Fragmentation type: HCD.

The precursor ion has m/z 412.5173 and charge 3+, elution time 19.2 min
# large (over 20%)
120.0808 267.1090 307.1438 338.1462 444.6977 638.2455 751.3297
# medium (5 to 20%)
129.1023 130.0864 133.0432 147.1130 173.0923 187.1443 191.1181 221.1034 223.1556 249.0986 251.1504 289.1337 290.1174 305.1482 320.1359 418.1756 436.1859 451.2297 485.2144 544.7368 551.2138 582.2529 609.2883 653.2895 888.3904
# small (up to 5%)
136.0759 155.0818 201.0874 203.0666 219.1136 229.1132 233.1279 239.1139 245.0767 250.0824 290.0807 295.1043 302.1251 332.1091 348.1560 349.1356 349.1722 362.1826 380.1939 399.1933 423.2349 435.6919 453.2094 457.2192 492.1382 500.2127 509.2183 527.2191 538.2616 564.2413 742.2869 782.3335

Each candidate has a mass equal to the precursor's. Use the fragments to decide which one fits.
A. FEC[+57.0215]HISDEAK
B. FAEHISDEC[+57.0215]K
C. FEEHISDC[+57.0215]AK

B (FAEHISDEC[+57.0215]K). Matched b and y fragment ions: 2 for A, 13 for B and 2 for C.

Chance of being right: 99%
Peak labels:
  147.1130 y1
  307.1438 y2
  436.1859 y3
  551.2138 y4
  638.2455 y5
  751.3297 y6
  888.3904 y7
  444.6977 y7(2+)
  509.2183 y8(2+)
  544.7368 y9(2+)
  219.1136 b2
  348.1560 b3
  485.2144 b4
  129.1023 y1-H2O
  130.0864 y1-NH3
  289.1337 y2-H2O
  290.1174 y2-NH3
  418.1756 y3-H2O
  435.6919 y7-H2O(2+)
  500.2127 y8-H2O(2+)
  191.1181 a2
  457.2192 a4
  173.0923 AE-CO internal
  201.0874 AE internal
  203.0666 SD internal
  223.1556 HI-CO internal
  239.1139 EH-CO internal
  245.0767 DE internal
  249.0986 EH-H2O internal
  251.1504 HI internal
  267.1090 EH internal
  290.0807 EC[+57.0215] internal
  320.1359 AEH-H2O internal
  332.1091 SDE internal
  338.1462 AEH internal
  362.1826 EHI-H2O internal
  380.1939 EHI internal
  451.2297 AEHI internal
  453.2094 HISD internal
  492.1382 SDEC[+57.0215] internal
  120.0808 imm. F
  133.0432 imm. C(cam)